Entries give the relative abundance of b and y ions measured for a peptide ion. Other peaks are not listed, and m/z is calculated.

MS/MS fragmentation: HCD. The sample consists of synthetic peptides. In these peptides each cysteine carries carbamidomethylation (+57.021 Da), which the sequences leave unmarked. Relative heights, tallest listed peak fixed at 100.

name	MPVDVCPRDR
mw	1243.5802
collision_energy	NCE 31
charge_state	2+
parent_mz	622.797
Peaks
175.119	68.4 = y1
229.101	7.1 = b2
290.146	7.1 = y2
328.169	15.8 = b3
401.703	100.0 = y6++
443.196	22.4 = b4
459.217	19.3 = y7++
508.751	10.7 = y8++
542.264	3.8 = b5
543.300	4.8 = y4
557.277	71.4 = y9++
703.330	6.1 = y5
802.399	9.2 = y6
917.426	12.7 = y7
955.449	3.8 = b8
1016.494	4.7 = y8
1070.476	45.5 = b9
1113.547	5.0 = y9

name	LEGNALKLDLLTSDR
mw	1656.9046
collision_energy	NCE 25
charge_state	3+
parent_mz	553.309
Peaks
175.119	1.8 = y1
239.616	2.0 = y4++
243.134	23.9 = b2
290.146	0.6 = y2
296.158	2.6 = y5++
300.155	1.8 = b3
352.701	0.5 = y6++
363.711	0.1 = b7++
377.178	5.9 = y3
414.198	1.1 = b4
420.253	0.4 = b8++
466.756	0.3 = y8++
477.766	3.8 = b9++
478.226	25.6 = y4
485.235	1.7 = b5
530.803	3.0 = y9++
534.308	3.2 = b10++
587.346	5.2 = y10++
590.850	1.7 = b11++
591.310	11.3 = y5
598.320	1.9 = b6
622.864	5.2 = y11++
641.374	0.8 = b12++
679.886	4.3 = y12++
704.394	4.2 = y6
708.396	100.0 = y13++
726.414	1.2 = b7
772.918	27.6 = y14++
819.421	4.1 = y7
839.499	0.5 = b8
932.505	3.5 = y8
954.525	3.7 = b9
1060.600	1.2 = y9
1067.609	5.6 = b10
1180.694	0.6 = b11

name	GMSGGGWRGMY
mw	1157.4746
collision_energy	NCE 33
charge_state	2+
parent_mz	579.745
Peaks
182.081	25.2 = y1
189.069	27.0 = b2
276.101	6.9 = b3
313.122	1.2 = y2
333.123	0.9 = b4
356.665	0.5 = y5++
370.143	0.6 = y3
385.176	0.9 = y6++
390.144	0.6 = b5
395.177	1.1 = b8++
413.687	2.5 = y7++
442.198	6.3 = y8++
485.714	1.5 = y9++
489.208	0.4 = b10++
526.244	8.8 = y4
633.245	0.5 = b7
712.324	11.5 = y5
769.345	22.2 = y6
789.346	13.8 = b8
826.366	38.9 = y7
846.368	3.1 = b9
883.388	60.2 = y8
970.420	100.0 = y9
977.408	5.8 = b10

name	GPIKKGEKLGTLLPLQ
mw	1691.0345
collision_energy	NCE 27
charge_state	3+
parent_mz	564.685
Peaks
147.076	78.3 = y1
155.081	3.4 = b2
260.160	8.7 = y2
268.166	2.8 = b3
357.213	31.0 = y3
396.261	1.7 = b4
419.761	0.9 = b8++
470.297	1.2 = y4
476.303	1.5 = b9++
504.814	0.5 = b10++
524.355	2.0 = b5
555.338	1.7 = b11++
556.340	0.2 = y10++
581.377	2.0 = b6
583.381	0.9 = y5
611.880	10.5 = b12++
648.898	0.2 = y12++
668.422	100.0 = b13++
710.420	1.9 = b7
716.948	23.2 = b14++
769.487	0.3 = y14++
773.490	77.1 = b15++
838.515	0.9 = b8
951.599	1.5 = b9
1008.620	0.3 = b10
1109.668	0.4 = b11
1222.752	0.5 = b12
1335.836	1.2 = b13

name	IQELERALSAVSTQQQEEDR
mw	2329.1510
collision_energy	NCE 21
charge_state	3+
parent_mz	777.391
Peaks
175.119	9.8 = y1
242.150	29.4 = b2
290.146	17.2 = y2
371.193	5.5 = b3
402.678	9.7 = y6++
419.188	16.1 = y3
420.732	5.4 = b7++
466.707	13.7 = y7++
477.274	11.5 = b8++
484.277	4.1 = b4
517.231	20.8 = y8++
520.790	19.2 = b9++
548.231	30.3 = y4
556.309	52.6 = b10++
560.747	42.0 = y9++
605.843	78.2 = b11++
610.281	16.1 = y10++
613.319	3.6 = b5
645.800	4.6 = y11++
649.359	34.4 = b12++
676.290	45.5 = y5
689.316	8.9 = y12++
699.883	5.1 = b13++
763.912	23.6 = b14++
804.348	72.2 = y6
827.942	28.2 = b15++
840.457	7.7 = b7
859.427	3.8 = y15++
891.971	13.5 = b16++
923.948	5.6 = y16++
932.407	49.8 = y7
953.541	23.5 = b8
956.492	8.0 = b17++
980.490	14.3 = y17++
1021.013	3.4 = b18++
1033.454	40.2 = y8
1040.573	10.1 = b9
1045.011	52.4 = y18++
1078.527	4.7 = b19++
1109.041	4.7 = y19++
1111.611	38.2 = b10
1120.487	100.0 = y9
1210.679	46.4 = b11
1219.555	13.9 = y10
1290.592	2.7 = y11
1297.711	11.8 = b12
1377.624	10.1 = y12
1398.759	5.8 = b13
1526.817	4.1 = b14

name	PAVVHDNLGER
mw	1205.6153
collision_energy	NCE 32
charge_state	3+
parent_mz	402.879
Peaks
169.097	24.8 = b2
175.119	29.6 = y1
252.650	16.3 = b5++
268.166	28.3 = b3
304.162	2.7 = y2
310.164	21.1 = b6++
361.183	34.4 = y3
367.185	10.4 = b7++
367.234	10.4 = b4
420.702	100.0 = y7++
470.236	29.8 = y8++
474.267	17.7 = y4
519.770	10.0 = y9++
555.289	20.4 = y10++
588.310	44.0 = y5
703.337	71.5 = y6
840.396	44.0 = y7
939.464	14.7 = y8

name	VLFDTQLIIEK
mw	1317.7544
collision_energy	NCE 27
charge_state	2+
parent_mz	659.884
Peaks
147.113	3.7 = y1
213.160	42.9 = b2
276.155	6.1 = y2
360.228	3.2 = b3
389.239	11.8 = y3
422.761	1.2 = y7++
475.255	2.7 = b4
502.324	6.5 = y4
553.808	10.9 = y9++
576.303	1.0 = b5
610.350	5.1 = y10++
615.408	6.4 = y5
704.361	1.3 = b6
743.466	5.9 = y6
817.445	2.8 = b7
844.514	16.8 = y7
930.529	2.0 = b8
959.541	33.9 = y8
1043.614	0.7 = b9
1106.609	100.0 = y9
1172.656	0.4 = b10
1219.693	7.8 = y10

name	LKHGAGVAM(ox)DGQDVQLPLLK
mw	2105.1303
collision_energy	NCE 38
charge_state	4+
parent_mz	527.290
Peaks
127.087	3.5 = b3+++
147.113	24.7 = y1
187.144	1.8 = y3++
235.670	10.7 = y4++
242.186	17.6 = b2
254.156	1.6 = b5++
260.197	40.2 = y2
282.666	1.1 = b6++
294.494	5.6 = b9+++
332.200	6.3 = b7++
332.836	3.9 = b10+++
367.719	25.0 = b8++
373.281	8.2 = y3
379.245	5.3 = b3
436.267	3.7 = b4
441.237	14.7 = b9++
470.334	100.0 = y4
498.750	17.3 = b10++
507.304	5.3 = b5
564.325	5.8 = b6
583.418	25.9 = y5
591.290	7.6 = b12++
648.804	26.9 = b13++
663.394	15.6 = b7
698.338	1.4 = b14++
711.476	23.9 = y6
734.431	14.2 = b8
810.545	3.7 = y7
881.466	6.3 = b9
925.572	4.5 = y8
996.493	3.8 = b10
1053.515	1.3 = b11

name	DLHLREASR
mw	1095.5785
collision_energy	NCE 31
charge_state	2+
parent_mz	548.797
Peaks
175.119	12.9 = y1
262.151	1.8 = y2
333.188	8.6 = y3
366.177	11.5 = b3
366.212	0.7 = y6++
382.706	0.6 = b6++
418.225	1.7 = b7++
434.741	8.5 = y7++
461.741	1.6 = b8++
462.231	4.0 = y4
479.261	2.7 = b4
491.283	100.0 = y8++
618.332	1.6 = y5
635.362	2.0 = b5
731.416	1.9 = y6
764.405	5.4 = b6
922.474	6.1 = b8

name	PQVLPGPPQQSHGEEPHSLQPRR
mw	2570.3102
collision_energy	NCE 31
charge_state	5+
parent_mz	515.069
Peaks
175.119	4.5 = y1
226.119	20.9 = b2
298.507	1.1 = y7+++
325.187	21.5 = b3
330.858	4.4 = y8+++
378.727	3.1 = y6++
428.273	1.7 = y3
438.271	25.3 = b4
447.257	2.0 = y7++
481.580	3.4 = y12+++
510.590	3.5 = y13+++
553.277	2.6 = y14+++
560.305	3.2 = y9++
592.345	39.2 = b6
595.963	4.4 = y15+++
624.826	2.2 = y10++
628.314	100.0 = y16+++
653.337	12.0 = y11++
660.665	21.0 = y17+++
662.344	1.8 = b13++
679.672	13.7 = y18+++
712.023	4.9 = y19+++
721.866	7.5 = y12++
765.382	10.0 = y13++
829.411	10.2 = y14++
893.441	2.8 = y15++
941.967	2.2 = y16++

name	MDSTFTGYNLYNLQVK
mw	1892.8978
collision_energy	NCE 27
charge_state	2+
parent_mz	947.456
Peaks
147.113	10.2 = y1
246.181	10.3 = y2
247.075	14.2 = b2
334.107	10.9 = b3
374.240	14.3 = y3
435.154	6.6 = b4
487.324	11.4 = y4
582.223	8.0 = b5
601.367	25.6 = y5
656.848	3.3 = y11++
730.383	2.4 = y12++
764.430	34.0 = y6
877.514	21.7 = y7
903.355	2.5 = b8
991.557	44.4 = y8
1017.398	2.6 = b9
1154.620	26.0 = y9
1211.642	100.0 = y10
1312.690	96.5 = y11
1459.758	27.7 = y12
1560.806	7.8 = y13

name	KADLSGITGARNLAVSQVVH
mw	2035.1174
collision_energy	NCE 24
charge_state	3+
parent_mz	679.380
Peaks
156.077	100.0 = y1
200.139	7.6 = b2
255.145	27.7 = y2
315.166	12.6 = b3
428.250	9.7 = b4
515.282	4.7 = b5
569.304	3.1 = y5
625.852	3.2 = y12++
649.365	5.1 = b13++
668.373	6.2 = y6
676.376	11.1 = y13++
684.883	10.0 = b14++
685.388	9.8 = b7
734.418	17.3 = b15++
739.410	3.0 = y7
761.428	15.6 = y15++
777.934	4.6 = b16++
786.436	3.6 = b8
804.944	28.5 = y16++
841.963	34.4 = b17++
861.487	20.6 = y17++
891.497	56.2 = b18++
919.000	40.5 = y18++
941.031	92.3 = b19++
954.518	45.4 = y19++

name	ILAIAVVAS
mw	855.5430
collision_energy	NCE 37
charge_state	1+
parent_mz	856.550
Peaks
227.175	70.8 = b2
298.213	100.0 = b3
411.297	11.2 = b4
482.334	15.0 = b5
581.402	5.5 = b6
751.508	4.2 = b8

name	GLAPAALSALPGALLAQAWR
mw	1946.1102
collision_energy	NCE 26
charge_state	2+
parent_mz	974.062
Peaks
171.113	1.7 = b2
175.119	2.0 = y1
242.150	1.2 = b3
410.240	1.7 = b5
481.277	10.3 = b6
560.294	2.2 = y4
594.361	13.4 = b7
631.331	1.7 = y5
681.393	8.2 = b8
744.415	2.5 = y6
752.430	15.3 = b9
853.491	30.4 = y17++
857.499	2.2 = y7
865.514	31.0 = b10
889.010	4.5 = y18++
985.558	1.7 = y9
1082.611	100.0 = y10
1195.695	21.8 = y11
1266.732	12.9 = y12
1353.764	23.0 = y13
1466.848	7.6 = y14